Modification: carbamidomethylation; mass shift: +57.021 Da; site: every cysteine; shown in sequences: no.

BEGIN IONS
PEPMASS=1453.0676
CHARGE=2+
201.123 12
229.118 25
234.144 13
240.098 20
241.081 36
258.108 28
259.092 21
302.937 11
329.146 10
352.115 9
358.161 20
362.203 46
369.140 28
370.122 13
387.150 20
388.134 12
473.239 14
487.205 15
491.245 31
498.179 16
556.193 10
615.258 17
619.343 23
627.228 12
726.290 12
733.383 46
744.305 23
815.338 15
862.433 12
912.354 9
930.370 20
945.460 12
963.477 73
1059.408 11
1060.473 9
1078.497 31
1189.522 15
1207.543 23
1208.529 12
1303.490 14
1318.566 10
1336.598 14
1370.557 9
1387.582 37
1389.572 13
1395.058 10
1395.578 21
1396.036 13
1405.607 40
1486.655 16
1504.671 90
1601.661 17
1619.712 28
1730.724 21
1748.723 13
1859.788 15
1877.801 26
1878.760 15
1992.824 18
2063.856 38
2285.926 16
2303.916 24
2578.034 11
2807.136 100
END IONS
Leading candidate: EVEEFSEDDDDDESDDSEAEKQSQK, 0.60; alternatively something unlisted, 0.40
Fragment matches: 201.123 = a2, 229.118 = b2, 358.161 = b3, 362.203 = y3, 473.239 = y4-NH3, 487.205 = b4

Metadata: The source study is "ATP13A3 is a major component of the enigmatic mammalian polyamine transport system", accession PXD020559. The material is from Cricetulus griseus. Experimental condition: strain: CHO cells; material: cells; extract: membrane fraction. The proteins underwent trypsin digestion. The mass spectrometer used for acquisition was Q Exactive HF. Where isotope peaks gave a fragment's charge, it was converted to its singly charged m/z.